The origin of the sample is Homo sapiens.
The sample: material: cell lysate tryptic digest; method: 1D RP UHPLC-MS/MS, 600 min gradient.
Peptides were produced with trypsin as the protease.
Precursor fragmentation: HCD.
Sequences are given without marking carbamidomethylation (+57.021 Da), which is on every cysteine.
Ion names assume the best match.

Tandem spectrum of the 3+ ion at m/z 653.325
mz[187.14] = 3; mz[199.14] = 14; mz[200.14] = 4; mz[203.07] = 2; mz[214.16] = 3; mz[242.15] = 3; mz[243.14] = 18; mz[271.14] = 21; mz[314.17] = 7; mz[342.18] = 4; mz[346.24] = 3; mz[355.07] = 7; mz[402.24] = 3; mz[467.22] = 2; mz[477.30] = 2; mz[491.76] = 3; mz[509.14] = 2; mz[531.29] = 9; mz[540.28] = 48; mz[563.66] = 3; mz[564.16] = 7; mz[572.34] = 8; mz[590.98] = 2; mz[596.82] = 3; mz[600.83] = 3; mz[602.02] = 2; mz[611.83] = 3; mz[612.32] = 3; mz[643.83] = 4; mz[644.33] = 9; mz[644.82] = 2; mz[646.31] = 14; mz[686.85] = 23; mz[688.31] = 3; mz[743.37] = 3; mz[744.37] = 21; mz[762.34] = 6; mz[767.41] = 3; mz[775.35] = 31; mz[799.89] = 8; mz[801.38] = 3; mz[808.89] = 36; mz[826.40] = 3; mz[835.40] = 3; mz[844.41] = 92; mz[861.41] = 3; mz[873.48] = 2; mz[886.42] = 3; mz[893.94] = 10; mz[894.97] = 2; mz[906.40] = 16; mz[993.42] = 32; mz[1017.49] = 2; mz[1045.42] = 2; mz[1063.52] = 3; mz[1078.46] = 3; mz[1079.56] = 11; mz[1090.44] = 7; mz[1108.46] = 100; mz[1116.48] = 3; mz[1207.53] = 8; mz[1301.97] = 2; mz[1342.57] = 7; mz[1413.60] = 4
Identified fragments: 346.24 = y3; 572.34 = y5; 600.83 = y10^2+; 686.85 = y12^2+; 744.37 = y13^2+; 808.89 = y14^2+; 844.41 = y15^2+; 893.94 = y16^2+; 271.14 = b3; 342.18 = b4; 799.89 = y14-H2O^2+; 835.40 = y15-H2O^2+; 243.14 = a3; 242.15 = AVA internal
Assignment: [Carbamyl]-GAVAEDGDELRTEPEAKK
Probability correct: 0.90
Other candidates: none found
Mods: carbamylation on the N-terminus | Molecular formula: C80H132N24O33 | Explained intensity: 37% | Bonds covered: 8 of 17 | Protein: DNA repair nuclease/redox regulator APEX1 (APEX1, P27695) | Location: 8-25 | Measured neutral mass: 1956.953 Da | Residues the ladder does not order: G1-A2, G7-D8, E9-E13, P14-E15, A16-K18